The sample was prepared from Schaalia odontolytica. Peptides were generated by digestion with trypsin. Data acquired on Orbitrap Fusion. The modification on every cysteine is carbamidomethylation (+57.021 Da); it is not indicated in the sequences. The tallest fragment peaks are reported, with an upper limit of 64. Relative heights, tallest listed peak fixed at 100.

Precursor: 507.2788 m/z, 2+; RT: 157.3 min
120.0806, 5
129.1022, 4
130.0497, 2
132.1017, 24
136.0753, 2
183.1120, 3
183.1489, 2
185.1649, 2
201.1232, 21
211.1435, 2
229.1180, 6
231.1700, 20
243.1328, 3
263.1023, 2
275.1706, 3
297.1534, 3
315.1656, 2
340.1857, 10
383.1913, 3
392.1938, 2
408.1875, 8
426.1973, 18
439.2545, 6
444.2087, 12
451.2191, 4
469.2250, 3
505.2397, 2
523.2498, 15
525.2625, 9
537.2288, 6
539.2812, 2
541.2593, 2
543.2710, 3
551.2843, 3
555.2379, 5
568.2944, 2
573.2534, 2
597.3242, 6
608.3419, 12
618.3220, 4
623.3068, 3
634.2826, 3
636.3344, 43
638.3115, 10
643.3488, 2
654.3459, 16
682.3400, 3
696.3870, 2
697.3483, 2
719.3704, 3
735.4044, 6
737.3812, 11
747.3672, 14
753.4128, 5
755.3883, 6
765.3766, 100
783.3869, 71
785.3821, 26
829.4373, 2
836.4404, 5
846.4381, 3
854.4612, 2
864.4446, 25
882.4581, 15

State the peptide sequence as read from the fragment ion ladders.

A neutral mass of 1012.543 Da follows from the precursor at m/z 507.2788 with charge 2+.

From a start of one proton (1.007), the b ions read from the N-terminal end:
b ion 315.1656: +314.1583 = a gap (could be K + W, in either order)
b ion 444.2087: +129.0431 = E
b ion 541.2593: +97.0506 = P
b ion 654.3459: +113.0866 = L/I
b ion 783.3869: +129.0410 = E
b ion 882.4581: +99.0712 = V
Step from the last b ion to MH+ less water: 113.08 = L/I

From these steps alone: [314.1583 Da]EPLEVL. I and L are not distinguished.

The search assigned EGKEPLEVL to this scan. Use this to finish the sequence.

- EGK: calculated 314.159, observed 314.1583
Its calculated mass is 1012.544 Da, and the precursor gives 1012.543.

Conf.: almost certain, 99%
Explained peaks: 132.1017 -> y1 | 231.1700 -> y2 | 315.1656 -> b3 | 444.2087 -> b4 | 541.2593 -> b5 | 654.3459 -> b6 | 783.3869 -> b7 | 392.1938 -> b7++ | 882.4581 -> b8 | 297.1534 -> b3-H2O | 426.1973 -> b4-H2O | 523.2498 -> b5-H2O | 636.3344 -> b6-H2O | 765.3766 -> b7-H2O | 383.1913 -> b7-H2O++ | 864.4446 -> b8-H2O | 755.3883 -> a7 | 854.4612 -> a8 | 183.1489 -> internal PL-CO | 201.1232 -> internal EV-CO | 211.1435 -> internal PL | 229.1180 -> internal EV | 243.1328 -> internal LE | 340.1857 -> internal EPL | 439.2545 -> internal PLEV | 469.2250 -> internal EPLE